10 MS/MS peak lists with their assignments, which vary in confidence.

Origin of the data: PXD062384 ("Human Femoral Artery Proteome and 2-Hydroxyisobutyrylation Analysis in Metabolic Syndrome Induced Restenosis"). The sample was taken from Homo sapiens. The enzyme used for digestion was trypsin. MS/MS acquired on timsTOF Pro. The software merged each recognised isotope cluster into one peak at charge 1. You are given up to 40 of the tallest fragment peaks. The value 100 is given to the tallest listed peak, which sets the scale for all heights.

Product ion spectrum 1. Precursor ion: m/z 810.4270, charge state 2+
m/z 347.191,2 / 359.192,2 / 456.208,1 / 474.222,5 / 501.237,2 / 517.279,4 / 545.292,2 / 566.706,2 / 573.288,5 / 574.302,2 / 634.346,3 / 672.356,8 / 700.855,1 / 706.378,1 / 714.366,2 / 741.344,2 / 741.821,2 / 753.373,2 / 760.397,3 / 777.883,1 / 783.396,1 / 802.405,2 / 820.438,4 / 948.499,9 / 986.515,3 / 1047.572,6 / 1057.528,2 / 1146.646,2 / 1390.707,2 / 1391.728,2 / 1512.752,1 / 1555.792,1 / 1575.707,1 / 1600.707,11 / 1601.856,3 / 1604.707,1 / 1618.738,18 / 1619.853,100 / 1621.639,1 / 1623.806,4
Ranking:
#1 TKEN[+0.9840]VVQSVTSVAEK, probability 99%
Modified residues: deamidation on N4; Cleavages seen: 8 of 14; From protein: Gamma-synuclein (SNCG, O76070)
Peak identities:
347.191 → y3+
359.192 → b3+
456.208 → b4-H2O+
474.222 → b4+
545.292 → a5+
573.288 → b5+
634.346 → y6+
672.356 → b6+
783.396 → b7-NH3+
820.438 → y8+
948.499 → y9+
986.515 → b9+
1047.572 → y10+
1146.646 → y11+
1390.707 → y13+
1619.853 → parent+

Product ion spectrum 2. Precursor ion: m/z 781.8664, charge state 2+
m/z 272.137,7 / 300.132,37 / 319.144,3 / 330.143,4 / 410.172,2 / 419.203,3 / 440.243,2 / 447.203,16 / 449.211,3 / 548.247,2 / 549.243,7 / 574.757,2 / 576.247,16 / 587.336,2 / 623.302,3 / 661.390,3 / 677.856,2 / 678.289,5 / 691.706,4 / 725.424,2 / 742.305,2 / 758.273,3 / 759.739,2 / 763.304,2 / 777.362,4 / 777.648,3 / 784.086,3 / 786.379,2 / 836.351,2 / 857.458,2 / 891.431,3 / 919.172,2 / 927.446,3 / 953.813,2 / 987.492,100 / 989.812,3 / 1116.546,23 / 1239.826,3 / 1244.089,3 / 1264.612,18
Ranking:
#1 [+26.0157]-SWFEPLVEDMQR, probability 85%
Modified residues: an acetaldehyde adduct on the N-terminus; Cleavages seen: 6 of 11; From protein: Apolipoprotein E (APOE, P02649)
Peak identities:
272.137 → a2+
300.132 → b2+
419.203 → a3+
447.203 → b3+
548.247 → a4+
549.243 → y4+
576.247 → b4+
623.302 → y10-H2O++
678.289 → y5+
777.362 → y6+
786.379 → b6+
987.492 → y8+
1116.546 → y9+

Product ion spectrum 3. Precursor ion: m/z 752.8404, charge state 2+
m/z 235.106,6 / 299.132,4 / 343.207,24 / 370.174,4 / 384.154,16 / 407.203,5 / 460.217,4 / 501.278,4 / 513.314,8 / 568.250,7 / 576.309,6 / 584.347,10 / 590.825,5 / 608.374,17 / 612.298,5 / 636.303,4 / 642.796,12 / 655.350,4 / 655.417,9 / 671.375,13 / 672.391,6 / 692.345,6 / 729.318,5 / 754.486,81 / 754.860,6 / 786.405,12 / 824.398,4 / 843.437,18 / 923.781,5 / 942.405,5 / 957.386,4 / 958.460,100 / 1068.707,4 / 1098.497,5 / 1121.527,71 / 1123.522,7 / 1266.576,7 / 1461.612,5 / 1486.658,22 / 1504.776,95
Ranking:
#1 GYYYN[+0.9840]GDSAGLPAR, probability 99%
Modified residues: deamidation on N5; Cleavages seen: 9 of 13; From protein: Ubiquitin-like modifier-activating enzyme ATG7 (ATG7, O95352)
Peak identities:
343.207 → y3+
384.154 → b3+
513.314 → y5+
584.347 → y6+
642.796 → y12++
671.375 → y7+
786.405 → y8+
843.437 → y9+
958.460 → y10+
1121.527 → y11+
1266.576 → y12-H2O+

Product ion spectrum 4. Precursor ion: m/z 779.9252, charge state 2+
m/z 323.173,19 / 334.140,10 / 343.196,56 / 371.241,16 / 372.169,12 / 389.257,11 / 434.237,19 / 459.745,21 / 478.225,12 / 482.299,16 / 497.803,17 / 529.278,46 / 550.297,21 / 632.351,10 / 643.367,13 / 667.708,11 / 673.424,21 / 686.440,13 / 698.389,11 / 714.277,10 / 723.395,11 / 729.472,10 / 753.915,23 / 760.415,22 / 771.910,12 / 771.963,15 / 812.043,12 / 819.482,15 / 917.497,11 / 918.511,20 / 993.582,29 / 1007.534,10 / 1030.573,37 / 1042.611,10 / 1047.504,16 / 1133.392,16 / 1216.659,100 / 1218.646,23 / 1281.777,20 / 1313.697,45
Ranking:
#1 KFIC[+57.0215]PLTGLWPIN, probability 75%
Peak identities:
343.196 → y3+
371.241 → b3-H2O+
389.257 → b3+
482.299 → int. PLTGL
529.278 → y4+
917.497 → b8+
1030.573 → b9+
1216.659 → b10+
1313.697 → b11+

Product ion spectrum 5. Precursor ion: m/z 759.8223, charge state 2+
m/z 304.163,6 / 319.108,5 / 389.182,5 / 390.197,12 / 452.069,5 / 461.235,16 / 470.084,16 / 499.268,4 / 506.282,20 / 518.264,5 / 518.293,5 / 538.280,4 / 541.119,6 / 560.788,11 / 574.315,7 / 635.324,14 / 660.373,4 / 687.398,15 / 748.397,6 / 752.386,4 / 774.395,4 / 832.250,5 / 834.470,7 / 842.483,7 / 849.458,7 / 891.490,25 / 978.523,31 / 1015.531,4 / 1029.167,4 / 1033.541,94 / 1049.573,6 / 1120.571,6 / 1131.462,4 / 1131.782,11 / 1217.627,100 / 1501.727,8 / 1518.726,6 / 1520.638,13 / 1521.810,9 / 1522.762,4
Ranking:
#1 C[+119.0041]SC[+57.0215]ASGFLLAADGK, probability 85%
Modified residues: cysteinylation on C1 and carbamidomethylation on C3; Cleavages seen: 8 of 13; From protein: Fibulin-2 (FBLN2, P98095)
Peak identities:
319.108 → int. SC[+57.0215]A
390.197 → y4+
452.069 → b3-H2O+
461.235 → y5+
470.084 → b3+
541.119 → b4+
574.315 → y6+
687.398 → y7+
834.470 → y8+
891.490 → y9+
978.523 → y10+

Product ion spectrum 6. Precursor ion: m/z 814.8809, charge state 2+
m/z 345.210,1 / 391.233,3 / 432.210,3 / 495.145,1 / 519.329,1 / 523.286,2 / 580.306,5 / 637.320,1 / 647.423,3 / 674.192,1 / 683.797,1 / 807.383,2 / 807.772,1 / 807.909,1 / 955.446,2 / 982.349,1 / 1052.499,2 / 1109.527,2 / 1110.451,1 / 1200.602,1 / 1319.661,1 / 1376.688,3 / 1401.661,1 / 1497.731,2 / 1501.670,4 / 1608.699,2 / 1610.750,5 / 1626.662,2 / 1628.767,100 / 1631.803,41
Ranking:
#1 MPEDGLSDDKKPFK and a sodium ion in place of a proton (+21.982 Da), position not fixed by the fragments, probability 40%
Peak identities:
391.233 → y3+
495.145 → b4+
519.329 → y4+
647.423 → y5+
982.349 → b9+
1110.451 → b10+
1497.731 → y13+
1628.767 → parent+

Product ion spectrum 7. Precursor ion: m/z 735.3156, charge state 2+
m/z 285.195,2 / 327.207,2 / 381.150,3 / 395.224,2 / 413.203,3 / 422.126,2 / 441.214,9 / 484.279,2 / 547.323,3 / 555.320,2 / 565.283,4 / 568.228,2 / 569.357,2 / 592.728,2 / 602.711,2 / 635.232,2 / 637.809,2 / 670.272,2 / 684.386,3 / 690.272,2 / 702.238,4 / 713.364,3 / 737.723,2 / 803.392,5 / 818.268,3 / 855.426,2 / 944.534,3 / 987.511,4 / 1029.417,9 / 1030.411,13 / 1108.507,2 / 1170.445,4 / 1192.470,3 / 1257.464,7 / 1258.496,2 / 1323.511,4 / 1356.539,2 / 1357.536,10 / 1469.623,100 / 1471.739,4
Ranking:
#1 LVSSENFDDYMK with a sodium ion in place of a proton (+21.982 Da); the site is not settled, probability 90%
Peak identities:
441.214 → y3+
1029.417 → b9+
1170.445 → y9+
1192.470 → b10+
1257.464 → y10+
1323.511 → b11+
1356.539 → y11+
1469.623 → parent+

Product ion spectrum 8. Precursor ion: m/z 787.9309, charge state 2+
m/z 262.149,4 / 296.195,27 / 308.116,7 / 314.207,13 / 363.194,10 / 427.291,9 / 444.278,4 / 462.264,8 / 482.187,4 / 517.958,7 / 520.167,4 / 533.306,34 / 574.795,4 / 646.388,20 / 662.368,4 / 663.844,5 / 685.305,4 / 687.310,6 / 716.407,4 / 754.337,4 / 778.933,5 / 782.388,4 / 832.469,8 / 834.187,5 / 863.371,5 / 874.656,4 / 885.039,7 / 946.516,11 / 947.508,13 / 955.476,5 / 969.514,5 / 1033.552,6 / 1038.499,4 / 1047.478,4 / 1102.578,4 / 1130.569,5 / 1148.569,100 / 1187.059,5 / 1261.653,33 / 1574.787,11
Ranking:
#1 LSLLN[+0.9840]SNWIAVTSR, probability 90%
#2 LSLLNSN[+0.9840]WIAVTSR, probability 5%
Positional isomers that this scan does not fully resolve.
Modified residues: deamidation on N5; Cleavages seen: 10 of 13; From protein: Dystrophin (DMD, P11532)
Peak identities, taking the likeliest candidate:
262.149 → y2+
296.195 → b3-H2O+
314.207 → b3+
363.194 → y3+
427.291 → b4+
462.264 → y4+
533.306 → y5+
574.795 → y10++
646.388 → y6+
778.933 → parent-H2O++
832.469 → y7+
946.516 → y8+
1033.552 → y9+
1130.569 → y10-H2O+
1148.569 → y10+
1261.653 → y11+

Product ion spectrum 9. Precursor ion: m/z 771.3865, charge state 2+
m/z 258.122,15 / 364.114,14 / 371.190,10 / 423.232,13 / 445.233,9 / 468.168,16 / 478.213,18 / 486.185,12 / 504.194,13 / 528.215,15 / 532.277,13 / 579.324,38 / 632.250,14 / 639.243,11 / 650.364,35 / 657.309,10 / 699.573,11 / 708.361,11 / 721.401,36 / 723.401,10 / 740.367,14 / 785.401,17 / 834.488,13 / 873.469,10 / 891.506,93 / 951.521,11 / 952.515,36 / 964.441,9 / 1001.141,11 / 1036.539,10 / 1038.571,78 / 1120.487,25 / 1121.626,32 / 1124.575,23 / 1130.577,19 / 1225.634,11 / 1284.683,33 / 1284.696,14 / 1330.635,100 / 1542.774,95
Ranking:
#1 AN[+0.9840]DTTFGLAAGVFTR, probability 95%
Modified residues: deamidation on N2; Cleavages seen: 7 of 14; From protein: 4-trimethylaminobutyraldehyde dehydrogenase (ALDH9A1, P49189)
Peak identities:
423.232 → y3+
486.185 → b5-H2O+
504.194 → b5+
579.324 → y5+
650.364 → y6+
721.401 → y7+
834.488 → y8+
891.506 → y9+
1038.571 → y10+
1121.626 → y11-H2O+

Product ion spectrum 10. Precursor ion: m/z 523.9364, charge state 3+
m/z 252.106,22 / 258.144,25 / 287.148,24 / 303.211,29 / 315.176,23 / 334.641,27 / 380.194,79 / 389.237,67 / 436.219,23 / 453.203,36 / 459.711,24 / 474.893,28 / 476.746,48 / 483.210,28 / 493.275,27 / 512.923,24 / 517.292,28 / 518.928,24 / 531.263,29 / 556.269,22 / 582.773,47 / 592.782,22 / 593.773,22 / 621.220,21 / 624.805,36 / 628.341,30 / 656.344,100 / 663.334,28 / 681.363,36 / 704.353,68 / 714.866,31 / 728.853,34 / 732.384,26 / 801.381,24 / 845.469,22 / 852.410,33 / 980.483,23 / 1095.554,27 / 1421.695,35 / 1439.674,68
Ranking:
#1 LEHLYLN[-17.0265]NNSIEK, probability 70%
Peak identities:
258.144 → y2-H2O+
287.148 → y5-NH3++
380.194 → b3+
389.237 → y3+
493.275 → b4+
582.773 → b10-NH3++
628.341 → a5+
656.344 → b5+
704.353 → y6+
728.853 → y12++
801.381 → y7+
980.483 → b8+
1439.674 → y12-NH3+